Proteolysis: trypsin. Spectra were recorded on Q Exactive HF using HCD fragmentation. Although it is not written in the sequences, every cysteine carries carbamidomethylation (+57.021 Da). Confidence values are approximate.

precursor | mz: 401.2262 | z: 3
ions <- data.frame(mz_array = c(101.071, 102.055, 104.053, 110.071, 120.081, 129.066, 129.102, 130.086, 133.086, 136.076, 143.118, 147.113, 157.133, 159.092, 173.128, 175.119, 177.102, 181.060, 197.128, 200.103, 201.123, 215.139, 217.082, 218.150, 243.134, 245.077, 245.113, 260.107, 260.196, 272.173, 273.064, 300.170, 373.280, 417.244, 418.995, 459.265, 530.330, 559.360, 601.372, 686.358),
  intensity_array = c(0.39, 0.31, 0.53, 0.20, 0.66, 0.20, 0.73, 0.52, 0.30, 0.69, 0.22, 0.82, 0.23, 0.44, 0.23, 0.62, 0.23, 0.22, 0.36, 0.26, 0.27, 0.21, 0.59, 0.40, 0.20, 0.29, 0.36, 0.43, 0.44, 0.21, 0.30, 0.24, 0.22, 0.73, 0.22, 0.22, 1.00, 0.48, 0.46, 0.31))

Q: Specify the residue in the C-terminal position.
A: Lysine (K).

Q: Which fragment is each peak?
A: 147.113: y1 | 218.150: y2 | 417.244: y4 | 530.330: y5 | 601.372: y6 | 243.134: b2 | 129.102: y1-18 | 130.086: y1-17 | 201.123: y2-17 | 102.055: a1 | 215.139: a2 | 101.071: immonium Q | 104.053: immonium M

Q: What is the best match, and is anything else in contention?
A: EIMQVALAQAK
Chance of being right: 99%

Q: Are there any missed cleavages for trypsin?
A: The peptide contains none.

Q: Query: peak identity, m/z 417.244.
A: m/z: 417.244 | Ion: y4 | Description: the last 4 residues (AQAK), charge 1+

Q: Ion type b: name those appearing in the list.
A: b2.